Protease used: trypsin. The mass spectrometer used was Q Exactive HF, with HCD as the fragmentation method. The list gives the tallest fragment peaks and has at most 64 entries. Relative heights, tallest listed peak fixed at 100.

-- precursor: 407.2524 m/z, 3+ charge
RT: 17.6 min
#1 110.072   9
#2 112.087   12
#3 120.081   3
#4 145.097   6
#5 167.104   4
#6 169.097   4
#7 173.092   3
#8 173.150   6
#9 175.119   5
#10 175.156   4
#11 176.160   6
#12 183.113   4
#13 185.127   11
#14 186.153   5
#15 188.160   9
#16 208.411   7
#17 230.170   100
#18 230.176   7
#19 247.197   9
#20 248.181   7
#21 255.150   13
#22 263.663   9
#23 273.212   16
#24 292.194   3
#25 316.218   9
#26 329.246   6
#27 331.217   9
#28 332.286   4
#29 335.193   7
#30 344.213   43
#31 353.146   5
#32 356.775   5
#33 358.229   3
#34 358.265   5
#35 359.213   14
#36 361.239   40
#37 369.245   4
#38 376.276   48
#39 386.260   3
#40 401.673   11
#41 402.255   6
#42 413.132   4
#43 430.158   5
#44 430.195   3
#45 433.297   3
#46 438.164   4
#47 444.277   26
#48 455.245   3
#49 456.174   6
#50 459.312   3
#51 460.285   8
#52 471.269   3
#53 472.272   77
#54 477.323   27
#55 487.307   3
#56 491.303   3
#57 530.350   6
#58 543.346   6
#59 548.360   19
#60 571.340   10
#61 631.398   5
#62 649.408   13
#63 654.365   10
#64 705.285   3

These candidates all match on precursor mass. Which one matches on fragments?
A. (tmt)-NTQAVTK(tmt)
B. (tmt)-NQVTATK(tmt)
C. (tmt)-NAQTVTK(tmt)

Candidate B: (tmt)-NQVTATK(tmt). Matching b and y ions: 3 for A, 7 for B and 3 for C.

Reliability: 99%
Peaks accounted for: y(1) (376.276); y(2) (477.323); y(3) (548.360); y(4) (649.408); b(1) (344.213); b(2) (472.272); b(3) (571.340); y(1)-H2O (358.265); y(2)-H2O (459.312); y(3)-H2O (530.350); y(4)-H2O (631.398); b(2)-NH3 (455.245); a(1) (316.218); a(2) (444.277); a(3) (543.346); internal TA-CO (145.097); internal TA (173.092); cleaved tag (230.170)